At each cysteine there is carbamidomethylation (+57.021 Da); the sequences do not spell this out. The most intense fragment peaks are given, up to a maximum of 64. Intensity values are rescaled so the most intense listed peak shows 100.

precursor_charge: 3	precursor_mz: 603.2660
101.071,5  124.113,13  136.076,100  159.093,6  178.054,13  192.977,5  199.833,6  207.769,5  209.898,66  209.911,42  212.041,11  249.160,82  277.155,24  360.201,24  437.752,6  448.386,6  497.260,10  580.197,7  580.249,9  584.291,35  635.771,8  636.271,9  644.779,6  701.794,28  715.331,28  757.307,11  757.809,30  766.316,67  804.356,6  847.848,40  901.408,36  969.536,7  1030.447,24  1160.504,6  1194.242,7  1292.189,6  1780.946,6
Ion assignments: y3 +GQR at 360.201 | y4 +H at 497.260 | y5 +S at 584.291 | y6 +M at 715.331 | y7 +W at 901.408 | y8 +E at 1030.447 | y9 2+ +E at 580.249 | y11 2+ +DQ at 701.794 | y12 2+ +E at 766.316 | y13 2+ +Y at 847.848 | b2 +LY at 277.155 | y10-NH3 2+ at 635.771 | y12-H2O 2+ at 757.307 | y12-NH3 2+ at 757.809 | a2 at 249.160 | immonium Q at 101.071 | immonium Y at 136.076 | immonium W at 159.093 | y10-NH3 2+ isotope at 636.271
Best hit: LYEDQEEWMSHGQR - confident
Precursor mass error: +7.2 ppm
Share of listed intensity explained: 72%
Protein: Zinc finger protein 518B (ZNF518B, Q9C0D4)
Organism: Homo sapiens

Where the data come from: The sample was taken from Homo sapiens. Conditions of this sample: strain: U2OS; material: cells; method: Q Exactive HF; fraction: F1. Peptides were generated by digestion with trypsin. Fragmentation method: HCD.